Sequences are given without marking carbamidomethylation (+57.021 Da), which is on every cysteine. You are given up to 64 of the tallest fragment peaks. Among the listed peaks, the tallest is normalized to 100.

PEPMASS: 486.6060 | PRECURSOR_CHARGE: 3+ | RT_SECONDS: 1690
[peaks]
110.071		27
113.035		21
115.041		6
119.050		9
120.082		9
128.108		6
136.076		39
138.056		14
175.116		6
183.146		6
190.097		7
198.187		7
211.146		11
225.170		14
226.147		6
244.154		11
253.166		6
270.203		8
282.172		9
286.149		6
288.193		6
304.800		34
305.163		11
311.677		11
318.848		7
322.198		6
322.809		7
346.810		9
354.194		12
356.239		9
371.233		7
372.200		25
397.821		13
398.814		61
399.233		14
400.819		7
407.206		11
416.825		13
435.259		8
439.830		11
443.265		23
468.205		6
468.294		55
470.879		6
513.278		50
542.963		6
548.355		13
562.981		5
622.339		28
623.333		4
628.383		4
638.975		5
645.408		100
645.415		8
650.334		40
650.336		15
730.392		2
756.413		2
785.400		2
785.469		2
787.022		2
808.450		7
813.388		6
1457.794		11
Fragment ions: 175.116 y1 +R, 548.355 y4 +ILF, 645.408 y5 +P, 399.233 b3 +RLE, 513.278 b4 +N, 650.336 b5 +H, 813.388 b6 +Y, 407.206 b6++, 305.163 y2-NH3, 628.383 y5-NH3, 253.166 b2-NH3, 622.339 a5, 785.400 a6, 1457.794 p, 110.071 immonium H, 120.082 immonium F, 136.076 immonium Y
Top candidate: RLENHYPILFR (99%)
PTMs: none; Formula: C68H104N20O16; Bond coverage: 6 of 10; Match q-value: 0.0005

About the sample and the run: Sample conditions: organism: Physcomitrella patens. The sample was digested using trypsin. Mass spectrometer: TripleTOF 5600.